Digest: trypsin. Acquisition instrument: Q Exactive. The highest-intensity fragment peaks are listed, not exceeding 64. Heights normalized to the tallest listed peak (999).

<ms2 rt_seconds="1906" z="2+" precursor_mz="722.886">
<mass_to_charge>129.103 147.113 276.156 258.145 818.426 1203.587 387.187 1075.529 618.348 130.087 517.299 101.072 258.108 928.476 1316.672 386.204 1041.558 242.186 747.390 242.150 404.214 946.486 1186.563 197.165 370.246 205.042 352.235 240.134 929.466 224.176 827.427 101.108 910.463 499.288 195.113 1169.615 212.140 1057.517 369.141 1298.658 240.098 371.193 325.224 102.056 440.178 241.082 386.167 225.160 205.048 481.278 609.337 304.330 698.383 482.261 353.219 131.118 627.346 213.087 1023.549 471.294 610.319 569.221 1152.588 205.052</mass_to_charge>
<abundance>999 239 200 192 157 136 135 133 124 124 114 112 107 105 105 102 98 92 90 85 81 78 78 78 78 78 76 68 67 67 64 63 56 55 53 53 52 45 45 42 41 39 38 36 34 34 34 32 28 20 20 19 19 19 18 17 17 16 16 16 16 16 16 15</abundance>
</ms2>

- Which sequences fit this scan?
  KLQEQAETLQEK (confidence 0.99)

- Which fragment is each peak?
  y1 (147.113); y2 (276.156); y3 (404.214); y4 (517.299); y5 (618.348); y6 (747.390); y7 (818.426); y8 (946.486); y9 (1075.529); y10 (1203.587); y11 (1316.672); b2 (242.186); b3 (370.246); b4 (499.288); b5 (627.346); b6 (698.383); b7 (827.427); b8 (928.476); b9 (1041.558); b10 (1169.615); b11 (1298.658); y1-H2O (129.103); y1-NH3 (130.087); y2-H2O (258.145); y3-H2O (386.204); y3-NH3 (387.187); y8-NH3 (929.466); y9-H2O (1057.517); y10-NH3 (1186.563); b2-H2O (224.176); b2-NH3 (225.160); b3-H2O (352.235); b3-NH3 (353.219); b4-H2O (481.278); b4-NH3 (482.261); b5-H2O (609.337); b5-NH3 (610.319); b8-H2O (910.463); b9-H2O (1023.549); b10-NH3 (1152.588); a1 (101.108); a4 (471.294); internal QE-H2O (240.098); internal LQ (242.150); internal QE (258.108); internal LQE (371.193); internal QEQ (386.167); immonium Q (101.072); immonium E (102.056)